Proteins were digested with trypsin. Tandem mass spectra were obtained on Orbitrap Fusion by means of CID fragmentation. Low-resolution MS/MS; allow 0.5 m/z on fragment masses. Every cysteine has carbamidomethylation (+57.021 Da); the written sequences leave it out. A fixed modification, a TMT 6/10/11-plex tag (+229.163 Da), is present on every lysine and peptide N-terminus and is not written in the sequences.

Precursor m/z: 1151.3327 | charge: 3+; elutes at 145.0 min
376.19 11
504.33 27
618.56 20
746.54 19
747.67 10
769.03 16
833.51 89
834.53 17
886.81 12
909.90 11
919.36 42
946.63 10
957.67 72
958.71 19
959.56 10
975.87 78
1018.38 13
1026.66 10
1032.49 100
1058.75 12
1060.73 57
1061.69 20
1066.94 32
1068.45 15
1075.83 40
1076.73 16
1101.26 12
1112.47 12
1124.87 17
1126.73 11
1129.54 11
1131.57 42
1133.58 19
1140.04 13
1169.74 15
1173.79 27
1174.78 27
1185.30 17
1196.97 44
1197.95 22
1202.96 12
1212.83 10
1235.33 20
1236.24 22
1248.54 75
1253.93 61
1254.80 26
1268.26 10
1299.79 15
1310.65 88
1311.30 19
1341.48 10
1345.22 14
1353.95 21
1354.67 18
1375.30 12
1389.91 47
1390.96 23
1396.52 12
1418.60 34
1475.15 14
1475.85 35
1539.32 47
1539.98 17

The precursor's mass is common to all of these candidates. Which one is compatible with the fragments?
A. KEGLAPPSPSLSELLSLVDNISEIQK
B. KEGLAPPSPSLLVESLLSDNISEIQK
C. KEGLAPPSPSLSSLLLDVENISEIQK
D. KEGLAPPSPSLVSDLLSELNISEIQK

KEGLAPPSPSLVSDLLSELNISEIQK (D). The matched b and y ions number 18 for A, 19 for B, 18 for C and 25 for D.

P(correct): 0.99
Marked peaks: y(1) at 376.19 | y(2) at 504.33 | y(4) at 746.54 | y(5) at 833.51 | y(6) at 946.63 | y(7) at 1060.73 | y(8) at 1173.79 | y(10) at 1389.91 | y(21)^2 at 1248.54 | b(5) at 957.67 | b(14)^2 at 919.36 | b(15)^2 at 975.87 | b(16)^2 at 1032.49 | b(17)^2 at 1075.83 | b(19)^2 at 1196.97 | b(20)^2 at 1253.93 | b(21)^2 at 1310.65 | b(22)^2 at 1353.95 | b(23)^2 at 1418.60 | b(24)^2 at 1475.15 | b(25)^2 at 1539.32 | y(4) 13C at 747.67 | y(5) 13C at 834.53 | b(5) 13C at 958.71 | y(7) 13C at 1061.69 | y(10) 13C at 1390.96